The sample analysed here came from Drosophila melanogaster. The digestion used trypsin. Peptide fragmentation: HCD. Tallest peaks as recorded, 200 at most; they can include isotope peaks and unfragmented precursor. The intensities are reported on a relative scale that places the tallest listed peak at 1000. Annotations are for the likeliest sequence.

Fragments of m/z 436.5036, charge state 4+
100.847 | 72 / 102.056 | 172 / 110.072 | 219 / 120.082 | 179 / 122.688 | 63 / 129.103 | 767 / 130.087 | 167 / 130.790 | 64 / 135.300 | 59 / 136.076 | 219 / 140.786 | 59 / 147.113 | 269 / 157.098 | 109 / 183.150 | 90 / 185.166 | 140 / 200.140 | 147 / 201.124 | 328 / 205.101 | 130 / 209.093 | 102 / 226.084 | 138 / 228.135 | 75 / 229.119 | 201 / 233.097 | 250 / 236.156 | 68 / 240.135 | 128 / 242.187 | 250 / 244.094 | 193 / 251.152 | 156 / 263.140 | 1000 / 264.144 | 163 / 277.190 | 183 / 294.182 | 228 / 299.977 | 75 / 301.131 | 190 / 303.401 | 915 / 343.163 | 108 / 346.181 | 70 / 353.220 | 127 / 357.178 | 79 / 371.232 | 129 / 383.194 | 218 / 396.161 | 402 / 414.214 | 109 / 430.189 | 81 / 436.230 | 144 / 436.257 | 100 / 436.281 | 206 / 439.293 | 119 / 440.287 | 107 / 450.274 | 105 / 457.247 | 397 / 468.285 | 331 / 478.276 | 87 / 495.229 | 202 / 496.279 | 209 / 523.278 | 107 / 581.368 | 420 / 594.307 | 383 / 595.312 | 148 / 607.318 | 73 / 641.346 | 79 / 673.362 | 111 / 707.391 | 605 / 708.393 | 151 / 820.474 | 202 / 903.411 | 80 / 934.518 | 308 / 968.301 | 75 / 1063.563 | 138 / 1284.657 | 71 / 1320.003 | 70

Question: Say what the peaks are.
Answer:
y1 +K	147.113
y2 +F	294.182
y3 +Y	457.247
y4 +H	594.307
y5 +L	707.391
y6 +I	820.474
y7 +N	934.518
y8 +E	1063.563
b2 +LK	242.187
b3 +E	371.232
b4 +P	468.285
b5 +L	581.368
y1-H2O	129.103
y1-NH3	130.087
y8-H2O²⁺	523.278
b3-H2O	353.220
b4-H2O	450.274
a4	440.287
internal-VEN	343.163
internal-ENI	357.178
internal-LHY	414.214
internal-NILH	478.276
immonium E	102.056
immonium H	110.072
immonium F	120.082
immonium Y	136.076
y4 iso1	595.312
y5 iso1	708.393

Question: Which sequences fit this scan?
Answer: LKEPLVENILHYFK (prob. 99%)

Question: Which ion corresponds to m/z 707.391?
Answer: The identity of the m/z 707.391 peak is y5: the last 5 residues (LHYFK), charge 1+.

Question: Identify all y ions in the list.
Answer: y1, y2, y3, y4, y5, y6, y7 and y8.